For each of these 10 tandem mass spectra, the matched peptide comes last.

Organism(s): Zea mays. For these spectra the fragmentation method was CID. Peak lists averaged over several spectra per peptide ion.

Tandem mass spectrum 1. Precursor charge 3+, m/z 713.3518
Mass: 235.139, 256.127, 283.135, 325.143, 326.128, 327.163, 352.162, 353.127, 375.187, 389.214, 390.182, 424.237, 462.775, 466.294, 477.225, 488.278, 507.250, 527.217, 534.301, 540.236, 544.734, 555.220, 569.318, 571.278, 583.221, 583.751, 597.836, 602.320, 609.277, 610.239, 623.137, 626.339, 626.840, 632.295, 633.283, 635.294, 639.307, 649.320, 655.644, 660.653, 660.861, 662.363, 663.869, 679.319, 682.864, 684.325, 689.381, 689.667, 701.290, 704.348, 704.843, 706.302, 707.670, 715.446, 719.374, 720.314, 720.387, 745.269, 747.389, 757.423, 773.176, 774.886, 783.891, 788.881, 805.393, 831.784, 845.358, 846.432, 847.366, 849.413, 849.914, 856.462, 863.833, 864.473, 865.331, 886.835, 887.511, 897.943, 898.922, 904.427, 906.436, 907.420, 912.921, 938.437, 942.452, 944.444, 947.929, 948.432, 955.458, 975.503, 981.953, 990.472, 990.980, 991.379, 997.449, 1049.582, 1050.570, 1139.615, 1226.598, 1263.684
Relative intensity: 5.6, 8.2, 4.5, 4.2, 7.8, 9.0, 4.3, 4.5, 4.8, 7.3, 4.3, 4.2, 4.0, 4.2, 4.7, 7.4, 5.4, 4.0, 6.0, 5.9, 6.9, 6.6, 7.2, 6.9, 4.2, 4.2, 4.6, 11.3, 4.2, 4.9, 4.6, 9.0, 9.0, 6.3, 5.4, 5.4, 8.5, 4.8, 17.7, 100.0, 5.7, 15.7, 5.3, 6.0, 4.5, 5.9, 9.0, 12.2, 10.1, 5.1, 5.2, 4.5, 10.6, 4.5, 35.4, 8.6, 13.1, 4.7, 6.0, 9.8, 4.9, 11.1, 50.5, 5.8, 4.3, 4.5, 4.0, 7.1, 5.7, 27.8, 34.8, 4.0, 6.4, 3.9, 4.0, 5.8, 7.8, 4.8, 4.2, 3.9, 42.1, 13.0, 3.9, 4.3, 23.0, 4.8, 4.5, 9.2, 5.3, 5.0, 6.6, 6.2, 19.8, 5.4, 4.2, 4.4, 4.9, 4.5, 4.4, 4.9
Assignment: ASPANMEDAGGAAAARPPLAGSR (confidence 90%)
Share of listed intensity explained: 47%
Backbone bonds with an ion: 11 of 22
Peak assignments: [(462.775, "y9(2+)"), (569.318, "y12(2+)"), (597.836, "y13(2+)"), (626.339, "y14(2+)"), (719.374, "y16(2+)"), (783.891, "y17(2+)"), (849.413, "y18(2+)"), (906.436, "y19(2+)"), (990.472, "y21(2+)"), (660.653, "y21(3+)"), (689.667, "y22(3+)"), (256.127, "b3"), (327.163, "b4"), (701.290, "b7"), (1049.582, "y11-NH3"), (774.886, "y17-H2O(2+)"), (897.943, "y19-NH3(2+)"), (981.953, "y21-NH3(2+)"), (555.220, "b6-NH3"), (707.670, "parent-NH3(3+)"), (283.135, "internal PAN"), (626.840, "y14(2+) 13C"), (849.914, "y18(2+) 13C"), (1050.570, "y11-NH3 13C")]

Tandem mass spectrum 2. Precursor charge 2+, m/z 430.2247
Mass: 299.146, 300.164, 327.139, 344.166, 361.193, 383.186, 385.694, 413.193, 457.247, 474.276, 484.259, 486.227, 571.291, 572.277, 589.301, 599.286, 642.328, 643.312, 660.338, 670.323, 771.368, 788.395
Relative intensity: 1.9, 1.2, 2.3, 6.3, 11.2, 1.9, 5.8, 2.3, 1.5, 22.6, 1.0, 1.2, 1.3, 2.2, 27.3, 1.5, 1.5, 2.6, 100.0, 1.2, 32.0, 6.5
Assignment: AQADIWR (confidence 99%)
Share of listed intensity explained: 95%
Backbone bonds with an ion: 5 of 6
Peak assignments: [(361.193, "y2"), (474.276, "y3"), (589.301, "y4"), (660.338, "y5"), (788.395, "y6"), (344.166, "y2-NH3"), (457.247, "y3-NH3"), (571.291, "y4-H2O"), (572.277, "y4-NH3"), (642.328, "y5-H2O"), (643.312, "y5-NH3"), (771.368, "y6-NH3"), (385.694, "y6-H2O(2+)"), (300.164, "internal IW"), (486.227, "internal ADIW")]

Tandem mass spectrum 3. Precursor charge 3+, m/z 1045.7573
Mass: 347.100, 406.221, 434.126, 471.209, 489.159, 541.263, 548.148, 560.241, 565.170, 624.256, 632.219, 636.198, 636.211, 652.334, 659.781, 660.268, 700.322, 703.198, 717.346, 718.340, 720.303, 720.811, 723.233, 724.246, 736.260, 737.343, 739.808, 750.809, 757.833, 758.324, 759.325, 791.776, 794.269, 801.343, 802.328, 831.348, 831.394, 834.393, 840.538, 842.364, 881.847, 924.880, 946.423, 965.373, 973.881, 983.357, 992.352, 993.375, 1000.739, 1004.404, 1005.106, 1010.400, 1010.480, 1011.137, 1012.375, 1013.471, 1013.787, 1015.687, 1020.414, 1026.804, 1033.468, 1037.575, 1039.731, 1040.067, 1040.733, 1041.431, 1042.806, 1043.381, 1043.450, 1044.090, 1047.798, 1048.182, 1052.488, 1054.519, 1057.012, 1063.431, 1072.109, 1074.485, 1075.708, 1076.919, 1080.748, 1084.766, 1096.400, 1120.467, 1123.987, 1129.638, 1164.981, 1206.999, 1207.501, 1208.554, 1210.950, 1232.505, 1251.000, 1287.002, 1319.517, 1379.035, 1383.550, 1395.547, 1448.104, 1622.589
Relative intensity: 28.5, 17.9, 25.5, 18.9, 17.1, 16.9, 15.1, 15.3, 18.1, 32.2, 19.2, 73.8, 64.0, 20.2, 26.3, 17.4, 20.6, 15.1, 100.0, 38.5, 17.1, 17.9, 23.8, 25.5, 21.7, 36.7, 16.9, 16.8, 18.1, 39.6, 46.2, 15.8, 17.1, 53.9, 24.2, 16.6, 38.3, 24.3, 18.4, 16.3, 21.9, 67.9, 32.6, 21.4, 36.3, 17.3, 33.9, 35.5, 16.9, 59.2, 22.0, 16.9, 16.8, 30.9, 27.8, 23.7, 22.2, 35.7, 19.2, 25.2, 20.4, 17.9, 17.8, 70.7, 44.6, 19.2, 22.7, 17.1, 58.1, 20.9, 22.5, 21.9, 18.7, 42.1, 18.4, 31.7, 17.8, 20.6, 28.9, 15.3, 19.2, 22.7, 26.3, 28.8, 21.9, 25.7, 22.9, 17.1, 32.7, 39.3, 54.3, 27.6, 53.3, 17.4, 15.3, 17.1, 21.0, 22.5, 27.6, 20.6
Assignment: DAC[+57.0215]SMASSSLYNSC[+57.0215]SPVEDENNPSEQTR (confidence 90%)
Share of listed intensity explained: 28%
Backbone bonds with an ion: 13 of 27
Peak assignments: [(717.346, "y6"), (831.394, "y7"), (1074.485, "y9"), (659.781, "y11(2+)"), (757.833, "y13(2+)"), (801.343, "y14(2+)"), (924.880, "y16(2+)"), (1063.431, "y18(2+)"), (1206.999, "y21(2+)"), (347.100, "b3"), (434.126, "b4"), (565.170, "b5"), (636.211, "b6"), (723.233, "b7"), (1010.400, "b10"), (700.322, "y6-NH3"), (992.352, "b10-H2O"), (1039.731, "parent-H2O(3+)"), (1040.067, "parent-NH3(3+)"), (718.340, "y6 13C"), (1207.501, "y21(2+) 13C")]

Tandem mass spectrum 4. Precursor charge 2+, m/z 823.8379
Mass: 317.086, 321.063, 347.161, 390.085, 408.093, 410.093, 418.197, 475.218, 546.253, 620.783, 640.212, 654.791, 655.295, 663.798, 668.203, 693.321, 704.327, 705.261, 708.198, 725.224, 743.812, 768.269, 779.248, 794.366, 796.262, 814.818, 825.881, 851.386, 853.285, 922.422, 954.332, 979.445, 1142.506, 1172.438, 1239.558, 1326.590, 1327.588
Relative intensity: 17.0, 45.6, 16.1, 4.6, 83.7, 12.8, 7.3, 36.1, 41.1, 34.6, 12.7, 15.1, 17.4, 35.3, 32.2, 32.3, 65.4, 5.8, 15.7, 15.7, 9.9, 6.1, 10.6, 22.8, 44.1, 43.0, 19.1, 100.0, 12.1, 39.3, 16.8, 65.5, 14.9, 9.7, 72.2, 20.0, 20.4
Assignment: C[+57.0215]C[+57.0215]SPYGAGTFAGADGR (confidence 99%)
Share of listed intensity explained: 83%
Backbone bonds with an ion: 13 of 15
Peak assignments: [(347.161, "y3"), (418.197, "y4"), (475.218, "y5"), (546.253, "y6"), (693.321, "y7"), (794.366, "y8"), (851.386, "y9"), (922.422, "y10"), (979.445, "y11"), (1142.506, "y12"), (1239.558, "y13"), (1326.590, "y14"), (663.798, "y14(2+)"), (743.812, "y15(2+)"), (321.063, "b2"), (408.093, "b3"), (668.203, "b5"), (725.224, "b6"), (796.262, "b7"), (853.285, "b8"), (954.332, "b9"), (1172.438, "b11"), (654.791, "y14-H2O(2+)"), (390.085, "b3-H2O"), (640.212, "a5"), (768.269, "a7"), (814.818, "parent-H2O(2+)"), (655.295, "y14-H2O(2+) 13C"), (1327.588, "y14 13C")]

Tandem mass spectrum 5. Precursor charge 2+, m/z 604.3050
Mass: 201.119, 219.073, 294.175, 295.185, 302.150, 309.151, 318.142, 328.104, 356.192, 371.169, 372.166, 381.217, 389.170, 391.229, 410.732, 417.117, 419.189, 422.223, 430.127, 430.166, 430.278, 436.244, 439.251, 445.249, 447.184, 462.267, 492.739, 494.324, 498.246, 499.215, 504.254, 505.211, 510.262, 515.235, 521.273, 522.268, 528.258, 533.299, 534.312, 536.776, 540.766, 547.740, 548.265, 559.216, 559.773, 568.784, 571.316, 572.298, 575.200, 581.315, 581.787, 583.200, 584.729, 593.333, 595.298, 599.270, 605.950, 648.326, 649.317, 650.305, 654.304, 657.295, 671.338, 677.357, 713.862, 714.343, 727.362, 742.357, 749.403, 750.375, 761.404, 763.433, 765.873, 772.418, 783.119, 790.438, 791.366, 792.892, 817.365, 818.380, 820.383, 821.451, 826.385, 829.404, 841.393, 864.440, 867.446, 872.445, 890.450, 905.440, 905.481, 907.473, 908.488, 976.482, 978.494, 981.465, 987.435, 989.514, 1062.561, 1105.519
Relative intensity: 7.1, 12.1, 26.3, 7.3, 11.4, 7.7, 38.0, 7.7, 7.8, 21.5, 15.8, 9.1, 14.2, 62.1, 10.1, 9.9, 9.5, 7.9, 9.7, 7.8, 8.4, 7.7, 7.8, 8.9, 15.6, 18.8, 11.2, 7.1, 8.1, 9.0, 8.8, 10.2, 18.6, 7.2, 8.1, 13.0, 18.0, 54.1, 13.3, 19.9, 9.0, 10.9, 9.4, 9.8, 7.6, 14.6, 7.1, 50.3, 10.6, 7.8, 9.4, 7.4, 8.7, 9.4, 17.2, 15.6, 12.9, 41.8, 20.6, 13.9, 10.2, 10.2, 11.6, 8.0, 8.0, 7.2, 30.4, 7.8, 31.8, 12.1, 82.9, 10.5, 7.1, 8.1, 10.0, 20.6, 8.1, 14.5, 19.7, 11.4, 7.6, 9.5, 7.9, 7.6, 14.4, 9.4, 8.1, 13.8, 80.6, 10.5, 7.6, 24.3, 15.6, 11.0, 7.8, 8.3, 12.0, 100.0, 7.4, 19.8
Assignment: AM[+15.9949]VELDAAPFK (confidence 99%)
Share of listed intensity explained: 46%
Backbone bonds with an ion: 9 of 10
Peak assignments: [(294.175, "y2"), (391.229, "y3"), (462.267, "y4"), (533.299, "y5"), (648.326, "y6"), (761.404, "y7"), (381.217, "y7(2+)"), (890.450, "y8"), (989.514, "y9"), (568.784, "y10(2+)"), (219.073, "b2"), (318.142, "b3"), (447.184, "b4"), (817.365, "b8"), (445.249, "y4-NH3"), (872.445, "y8-H2O"), (536.776, "y10-CH4SO(2+)"), (559.773, "y10-H2O(2+)"), (657.295, "b6-H2O"), (419.189, "a4"), (572.298, "parent-CH4SO(2+)"), (595.298, "parent-H2O(2+)"), (818.380, "b8 13C")]

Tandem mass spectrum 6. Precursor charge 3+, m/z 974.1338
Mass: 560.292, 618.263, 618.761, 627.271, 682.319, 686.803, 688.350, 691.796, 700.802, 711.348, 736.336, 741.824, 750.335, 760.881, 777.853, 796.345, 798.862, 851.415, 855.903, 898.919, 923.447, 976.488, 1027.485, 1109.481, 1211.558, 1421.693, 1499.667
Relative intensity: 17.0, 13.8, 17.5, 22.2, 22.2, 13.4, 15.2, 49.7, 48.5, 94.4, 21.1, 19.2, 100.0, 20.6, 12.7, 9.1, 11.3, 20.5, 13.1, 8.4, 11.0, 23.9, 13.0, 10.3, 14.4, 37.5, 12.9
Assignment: AAHGWLC[+57.0215]NAQGSFVPISC[+57.0215]LYQGNLEK (confidence 90%)
Share of listed intensity explained: 81%
Backbone bonds with an ion: 11 of 25
Peak assignments: [(560.292, "y5"), (688.350, "y6"), (851.415, "y7"), (1211.558, "y10"), (1421.693, "y12"), (711.348, "y12(2+)"), (760.881, "y13(2+)"), (796.345, "b7"), (1109.481, "b10"), (627.271, "b12(2+)"), (700.802, "b13(2+)"), (1499.667, "b14"), (750.335, "b14(2+)"), (798.862, "b15(2+)"), (898.919, "b17(2+)"), (618.263, "b12-H2O(2+)"), (618.761, "b12-NH3(2+)"), (691.796, "b13-H2O(2+)"), (741.824, "b14-NH3(2+)")]

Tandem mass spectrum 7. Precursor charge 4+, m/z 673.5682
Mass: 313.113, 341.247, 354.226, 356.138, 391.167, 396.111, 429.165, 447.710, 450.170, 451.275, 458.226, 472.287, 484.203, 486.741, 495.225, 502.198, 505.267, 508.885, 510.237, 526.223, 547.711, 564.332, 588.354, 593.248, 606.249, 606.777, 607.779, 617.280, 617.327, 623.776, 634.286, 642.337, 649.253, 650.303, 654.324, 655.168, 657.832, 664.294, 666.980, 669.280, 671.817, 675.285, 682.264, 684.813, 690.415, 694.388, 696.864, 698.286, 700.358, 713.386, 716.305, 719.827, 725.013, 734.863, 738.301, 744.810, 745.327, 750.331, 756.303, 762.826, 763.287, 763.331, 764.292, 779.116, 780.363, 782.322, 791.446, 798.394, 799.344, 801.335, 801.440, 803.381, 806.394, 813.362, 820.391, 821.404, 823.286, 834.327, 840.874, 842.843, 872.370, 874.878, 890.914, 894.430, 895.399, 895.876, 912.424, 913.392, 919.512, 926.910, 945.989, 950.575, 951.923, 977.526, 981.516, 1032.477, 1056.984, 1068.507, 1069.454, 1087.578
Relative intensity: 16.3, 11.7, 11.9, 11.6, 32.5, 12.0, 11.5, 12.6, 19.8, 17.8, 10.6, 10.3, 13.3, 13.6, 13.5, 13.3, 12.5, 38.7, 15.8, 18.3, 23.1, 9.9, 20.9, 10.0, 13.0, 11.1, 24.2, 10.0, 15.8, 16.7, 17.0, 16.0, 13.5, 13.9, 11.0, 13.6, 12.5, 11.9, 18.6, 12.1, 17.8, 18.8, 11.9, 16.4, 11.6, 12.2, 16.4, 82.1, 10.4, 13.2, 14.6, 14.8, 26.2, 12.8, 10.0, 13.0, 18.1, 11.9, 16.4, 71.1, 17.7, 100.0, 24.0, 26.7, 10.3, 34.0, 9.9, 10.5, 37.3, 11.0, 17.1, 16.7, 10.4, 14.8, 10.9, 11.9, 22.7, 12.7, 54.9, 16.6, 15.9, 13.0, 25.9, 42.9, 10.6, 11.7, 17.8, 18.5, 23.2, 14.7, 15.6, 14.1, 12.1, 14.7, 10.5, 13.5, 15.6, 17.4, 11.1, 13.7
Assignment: DPEEQVTLVGVPEEHLGGHAFHMY (confidence 90%)
Share of listed intensity explained: 34%
Backbone bonds with an ion: 9 of 23
Peak assignments: [(313.113, "y2"), (450.170, "y3"), (1032.477, "y9"), (762.826, "y13(2+)"), (508.885, "y13(3+)"), (840.874, "y15(2+)"), (698.286, "b6"), (799.344, "b7"), (912.424, "b8"), (1068.507, "b10"), (803.381, "y14-H2O(2+)"), (782.322, "b7-NH3"), (894.430, "b8-H2O"), (895.399, "b8-NH3"), (821.404, "b15-H2O(2+)"), (669.280, "parent-NH3(4+)"), (356.138, "internal PEE"), (484.203, "internal PEEQ"), (763.331, "y13(2+) 13C")]

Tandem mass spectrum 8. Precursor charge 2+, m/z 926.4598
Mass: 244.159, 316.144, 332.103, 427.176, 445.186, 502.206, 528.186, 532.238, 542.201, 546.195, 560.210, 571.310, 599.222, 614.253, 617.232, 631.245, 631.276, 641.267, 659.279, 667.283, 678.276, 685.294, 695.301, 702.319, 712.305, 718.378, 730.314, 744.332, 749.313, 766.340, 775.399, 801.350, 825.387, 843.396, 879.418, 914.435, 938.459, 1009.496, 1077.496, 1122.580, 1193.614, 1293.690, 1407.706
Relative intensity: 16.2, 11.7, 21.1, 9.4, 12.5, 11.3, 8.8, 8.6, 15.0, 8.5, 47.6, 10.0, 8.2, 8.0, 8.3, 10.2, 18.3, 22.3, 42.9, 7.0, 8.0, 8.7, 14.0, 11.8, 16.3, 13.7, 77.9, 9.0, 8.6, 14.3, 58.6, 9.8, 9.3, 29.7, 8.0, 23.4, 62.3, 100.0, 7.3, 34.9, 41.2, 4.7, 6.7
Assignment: DLSEDVAIAYGFNNVPK (confidence 99%)
Share of listed intensity explained: 81%
Backbone bonds with an ion: 11 of 16
Peak assignments: [(244.159, "y2"), (571.310, "y5"), (718.378, "y6"), (775.399, "y7"), (938.459, "y8"), (1009.496, "y9"), (1122.580, "y10"), (1193.614, "y11"), (1407.706, "y13"), (316.144, "b3"), (445.186, "b4"), (560.210, "b5"), (659.279, "b6"), (730.314, "b7"), (843.396, "b8"), (914.435, "b9"), (1077.496, "b10"), (427.176, "b4-H2O"), (542.201, "b5-H2O"), (641.267, "b6-H2O"), (712.305, "b7-H2O"), (825.387, "b8-H2O"), (631.276, "a6"), (702.319, "a7"), (332.103, "internal SED")]

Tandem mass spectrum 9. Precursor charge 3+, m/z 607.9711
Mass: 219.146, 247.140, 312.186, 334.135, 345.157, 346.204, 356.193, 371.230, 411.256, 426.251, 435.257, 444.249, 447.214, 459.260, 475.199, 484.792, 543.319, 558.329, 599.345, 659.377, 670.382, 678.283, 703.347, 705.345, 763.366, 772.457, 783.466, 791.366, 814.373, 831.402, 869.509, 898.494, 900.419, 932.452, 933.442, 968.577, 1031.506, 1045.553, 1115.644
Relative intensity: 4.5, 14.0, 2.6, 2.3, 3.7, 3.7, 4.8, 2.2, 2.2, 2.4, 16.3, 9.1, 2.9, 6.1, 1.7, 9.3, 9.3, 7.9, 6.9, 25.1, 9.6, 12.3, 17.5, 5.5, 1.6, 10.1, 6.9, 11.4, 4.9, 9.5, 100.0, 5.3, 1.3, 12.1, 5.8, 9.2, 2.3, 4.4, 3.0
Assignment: C[+57.0215]LAEFGIVTQC[+57.0215]VAPTR (confidence 99%)
Share of listed intensity explained: 30%
Backbone bonds with an ion: 8 of 15
Peak assignments: [(444.249, "y4"), (543.319, "y5"), (703.347, "y6"), (831.402, "y7"), (932.452, "y8"), (1031.506, "y9"), (345.157, "b3"), (678.283, "b6"), (791.366, "b7"), (356.193, "y3-NH3"), (814.373, "y7-NH3"), (763.366, "a7"), (334.135, "internal EFG"), (371.230, "internal GIVT"), (447.214, "internal EFGI"), (933.442, "y8 13C")]

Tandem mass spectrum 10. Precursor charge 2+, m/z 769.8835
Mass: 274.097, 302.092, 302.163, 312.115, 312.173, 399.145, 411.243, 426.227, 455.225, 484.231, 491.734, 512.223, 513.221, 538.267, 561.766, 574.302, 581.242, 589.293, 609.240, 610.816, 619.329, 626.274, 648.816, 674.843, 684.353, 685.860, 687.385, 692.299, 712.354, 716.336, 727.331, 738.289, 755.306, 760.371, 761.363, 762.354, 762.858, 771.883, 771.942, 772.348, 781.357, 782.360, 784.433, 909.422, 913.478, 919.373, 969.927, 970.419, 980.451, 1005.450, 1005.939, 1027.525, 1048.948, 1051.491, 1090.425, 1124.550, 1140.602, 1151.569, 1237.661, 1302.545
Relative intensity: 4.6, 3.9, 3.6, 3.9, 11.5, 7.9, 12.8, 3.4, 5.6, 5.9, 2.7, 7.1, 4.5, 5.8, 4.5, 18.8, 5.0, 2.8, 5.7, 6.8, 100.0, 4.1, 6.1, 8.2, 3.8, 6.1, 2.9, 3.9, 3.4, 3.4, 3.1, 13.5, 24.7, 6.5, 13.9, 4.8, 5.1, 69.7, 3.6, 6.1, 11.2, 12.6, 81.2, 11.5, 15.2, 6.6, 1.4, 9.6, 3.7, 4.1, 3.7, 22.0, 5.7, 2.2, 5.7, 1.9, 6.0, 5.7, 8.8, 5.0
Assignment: DGEPLNEPLYVHR (confidence 99%)
Share of listed intensity explained: 61%
Backbone bonds with an ion: 10 of 12
Peak assignments: [(312.173, "y2"), (411.243, "y3"), (574.302, "y4"), (687.385, "y5"), (784.433, "y6"), (913.478, "y7"), (1027.525, "y8"), (1140.602, "y9"), (1237.661, "y10"), (619.329, "y10(2+)"), (712.354, "y12(2+)"), (302.092, "b3"), (399.145, "b4"), (512.223, "b5"), (626.274, "b6"), (755.306, "b7"), (610.816, "y10-NH3(2+)"), (674.843, "y11-H2O(2+)"), (609.240, "b6-NH3"), (738.289, "b7-NH3"), (274.097, "a3"), (484.231, "a5"), (761.363, "parent-NH3(2+)"), (513.221, "b5 13C")]